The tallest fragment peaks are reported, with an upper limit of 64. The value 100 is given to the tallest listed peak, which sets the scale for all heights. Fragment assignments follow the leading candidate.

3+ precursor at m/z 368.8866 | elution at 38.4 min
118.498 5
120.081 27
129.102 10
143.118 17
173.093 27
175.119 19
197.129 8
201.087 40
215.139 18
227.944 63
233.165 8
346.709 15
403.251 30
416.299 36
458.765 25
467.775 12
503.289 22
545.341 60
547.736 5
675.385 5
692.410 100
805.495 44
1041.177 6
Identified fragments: 175.12 (y(1)), 416.30 (y(3)), 545.34 (y(4)), 692.41 (y(5)), 346.71 (y(5)^2), 805.50 (y(6)), 403.25 (y(6)^2), 467.78 (y(7)^2), 503.29 (y(8)^2), 675.39 (y(5)-17), 458.77 (y(7)-18^2), 143.12 (a(2)), 173.09 (AE-28 internal), 201.09 (AE internal), 120.08 (imm F)
Proposed sequence: VAELFEKLR
Match probability: 99%
Calculated mass: 1103.6339 Da | Precursor error: +3.7 ppm | Matched intensity: 80% | Cleavages seen: 7 of 8 | Neutral mass: 1103.638 Da | Order not shown by the fragments: K7-L8

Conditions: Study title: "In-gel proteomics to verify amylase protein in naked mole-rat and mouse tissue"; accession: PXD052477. The study covers Mus musculus and Heterocephalus glaber. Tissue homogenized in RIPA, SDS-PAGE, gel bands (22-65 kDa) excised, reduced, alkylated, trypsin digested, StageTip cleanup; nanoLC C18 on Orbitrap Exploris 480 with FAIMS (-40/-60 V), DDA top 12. Sample details: extract: in-gel tryptic digest. Proteolysis was carried out with trypsin. The instrument in this experiment was Orbitrap Exploris 480; ions were fragmented by HCD.